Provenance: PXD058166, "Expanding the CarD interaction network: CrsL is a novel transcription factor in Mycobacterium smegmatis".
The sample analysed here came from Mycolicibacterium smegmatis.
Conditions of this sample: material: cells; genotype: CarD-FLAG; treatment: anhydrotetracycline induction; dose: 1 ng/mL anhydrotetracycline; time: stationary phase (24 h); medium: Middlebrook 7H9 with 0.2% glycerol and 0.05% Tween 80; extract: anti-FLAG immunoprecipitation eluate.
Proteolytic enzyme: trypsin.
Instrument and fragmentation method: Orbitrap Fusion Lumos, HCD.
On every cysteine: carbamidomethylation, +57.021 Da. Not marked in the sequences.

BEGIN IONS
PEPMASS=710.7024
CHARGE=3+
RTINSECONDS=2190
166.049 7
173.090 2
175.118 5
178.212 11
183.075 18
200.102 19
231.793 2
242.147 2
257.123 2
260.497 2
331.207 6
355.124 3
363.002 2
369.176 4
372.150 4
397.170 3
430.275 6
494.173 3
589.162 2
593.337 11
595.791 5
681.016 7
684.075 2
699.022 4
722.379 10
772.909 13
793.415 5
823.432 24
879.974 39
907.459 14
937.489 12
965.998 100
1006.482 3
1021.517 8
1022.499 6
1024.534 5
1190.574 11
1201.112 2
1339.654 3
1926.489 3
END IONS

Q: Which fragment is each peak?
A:
- 175.118: y1
- 331.207: y3
- 430.275: y4
- 593.337: y5
- 722.379: y6
- 793.415: y7
- 907.459: y8
- 1190.574: y11
- 595.791: y11++
- 772.909: y14++
- 823.432: y15++
- 879.974: y16++
- 937.489: y17++
- 965.998: y18++
- 200.102: b2
- 257.123: b3
- 372.150: b4
- 1021.517: y19-NH3++
- 183.075: b2-NH3
- 355.124: b4-NH3

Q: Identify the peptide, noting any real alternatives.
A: AQGDLTVRVPADNAEYVGVR
Confidence: very strong

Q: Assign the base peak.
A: Peak at m/z 965.998, assigned y18++: the last 18 residues (GDLTVRVPADNAEYVGVR), charge 2+.

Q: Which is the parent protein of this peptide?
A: RNA polymerase-binding transcription factor CarD (carD, A0R561), residues 40 to 59.

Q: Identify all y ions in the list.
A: y1, y3, y4, y5, y6, y7, y8, y11, y14, y15, y16, y17 and y18.